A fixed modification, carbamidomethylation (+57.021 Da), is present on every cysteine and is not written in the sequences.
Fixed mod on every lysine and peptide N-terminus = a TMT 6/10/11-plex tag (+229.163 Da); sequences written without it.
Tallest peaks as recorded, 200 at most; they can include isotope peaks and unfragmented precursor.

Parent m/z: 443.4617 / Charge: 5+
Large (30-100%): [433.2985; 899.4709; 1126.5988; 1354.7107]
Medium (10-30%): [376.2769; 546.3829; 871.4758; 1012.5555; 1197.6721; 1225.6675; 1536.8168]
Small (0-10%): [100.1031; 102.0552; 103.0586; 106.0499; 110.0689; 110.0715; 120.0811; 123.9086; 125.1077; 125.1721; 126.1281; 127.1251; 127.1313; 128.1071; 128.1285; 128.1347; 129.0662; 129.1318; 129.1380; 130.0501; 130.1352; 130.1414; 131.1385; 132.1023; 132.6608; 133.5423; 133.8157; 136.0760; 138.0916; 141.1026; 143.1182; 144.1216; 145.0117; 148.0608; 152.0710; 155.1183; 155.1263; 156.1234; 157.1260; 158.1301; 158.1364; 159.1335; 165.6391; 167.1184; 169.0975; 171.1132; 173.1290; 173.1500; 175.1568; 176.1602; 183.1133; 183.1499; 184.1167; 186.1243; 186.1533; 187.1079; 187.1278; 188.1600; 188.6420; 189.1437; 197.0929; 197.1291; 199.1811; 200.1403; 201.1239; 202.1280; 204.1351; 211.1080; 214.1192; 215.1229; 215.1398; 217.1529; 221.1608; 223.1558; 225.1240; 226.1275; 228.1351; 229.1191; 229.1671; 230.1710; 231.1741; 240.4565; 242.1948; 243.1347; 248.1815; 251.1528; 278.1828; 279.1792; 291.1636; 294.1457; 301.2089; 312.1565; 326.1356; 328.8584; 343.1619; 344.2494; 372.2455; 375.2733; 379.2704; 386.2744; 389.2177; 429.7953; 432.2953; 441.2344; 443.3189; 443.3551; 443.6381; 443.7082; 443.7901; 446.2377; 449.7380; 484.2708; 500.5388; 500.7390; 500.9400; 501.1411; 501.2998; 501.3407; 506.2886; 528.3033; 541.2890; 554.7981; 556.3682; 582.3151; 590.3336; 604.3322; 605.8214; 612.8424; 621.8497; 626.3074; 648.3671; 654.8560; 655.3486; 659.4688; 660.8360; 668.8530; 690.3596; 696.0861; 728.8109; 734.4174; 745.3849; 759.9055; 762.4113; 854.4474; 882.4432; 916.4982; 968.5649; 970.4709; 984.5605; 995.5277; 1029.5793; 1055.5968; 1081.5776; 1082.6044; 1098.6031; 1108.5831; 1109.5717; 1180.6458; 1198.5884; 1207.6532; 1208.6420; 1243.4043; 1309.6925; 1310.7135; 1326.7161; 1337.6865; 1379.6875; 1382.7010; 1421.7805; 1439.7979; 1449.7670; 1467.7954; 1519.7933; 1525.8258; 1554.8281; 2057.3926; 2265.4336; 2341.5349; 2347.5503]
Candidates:
  RDFNHINVELSLLGK (confident, 99%)
Molecular formula: C94[13C]8H167N25[15N]2O27
Error: -0.6 ppm
Intensity explained: 91%
Bonds covered: 14 of 14
Stretches of unproven order: none
Fragment ions:
  1126.5988 b7
  433.2985 y2
  1354.7107 b9
  899.4709 b5
  1225.6675 b8
  1197.6721 a8
  1012.5555 b6
  871.4758 a5
  546.3829 y3
  1536.8168 b11-H2O
  376.2769 y1
  1326.7161 a9
  129.1318 reporter ion
  127.1313 reporter ion
  126.1281 reporter ion
  127.1251 reporter ion
  1098.6031 a7
  130.1352 reporter ion
  130.1414 reporter ion
  129.1380 reporter ion
  1109.5717 b7-NH3
  230.1710 tag ion
  984.5605 a6
  1337.6865 b9-NH3
  128.1285 reporter ion
  128.1347 reporter ion
  1467.7954 b10
  102.0552 imm(E)
  882.4432 b5-NH3
  762.4113 b4
  1554.8281 b11
  225.1240 int. EL-H2O
  110.0715 imm(H)
  183.1133 int. LS-H2O
  501.2998 b2
  186.1243 int. NV-CO
  1208.6420 b8-NH3
  201.1239 int. LS
  217.1529 y2^2+
  214.1192 int. NV
  995.5277 b6-NH3
  554.7981 b7-H2O^2+
  229.1191 int. VE
  188.6420 y1^2+
  1439.7979 a10
  228.1351 int. IN
  173.1290 int. LS-CO
  745.3849 b4-NH3
  668.8530 b9-H2O^2+
  484.2708 b2-NH3
  343.1619 int. NVE
  441.2344 b5-H2O^2+
  171.1132 int. LG
  734.4174 a4
  1108.5831 b7-H2O
  251.1528 b2^2+
  386.2744 b1
  243.1347 int. EL
  231.1741 tag ion M+1
  604.3322 b8-H2O^2+
  215.1398 int. EL-CO
  143.1182 int. LG-CO
  648.3671 b3
  211.1080 int. VE-H2O
  120.0811 imm(F)
  1207.6532 b8-H2O
  659.4688 y4
  200.1403 int. IN-CO
  184.1167 int. LS-H2O M+1
  226.1275 int. EL-H2O M+1
  215.1229 int. NV M+1
  131.1385 reporter ion
  189.1437 y1^2+ M+1
  187.1278 int. NV-CO M+1
  103.0586 imm(E) M+1
  144.1216 int. LG-CO M+1
  202.1280 int. LS M+1

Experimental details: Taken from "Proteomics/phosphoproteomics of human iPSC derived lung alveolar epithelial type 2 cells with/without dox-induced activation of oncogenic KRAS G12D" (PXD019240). Source organism: Homo sapiens. Sample details: strain: iPSC line with NKX2-1 GFP and SFTPC tdTomato reporters; material: iPSC-derived alveolar epithelial type 2 cells; genotype: doxycycline-inducible KRAS G12D in AAVS1; extract: whole proteome; tmt mix: doxycycline vs vehicle. Proteins were subjected to digestion with trypsin. Instrument: Q Exactive HF-X. Processing: isotope clusters collapsed and converted to charge 1; other peaks left as measured.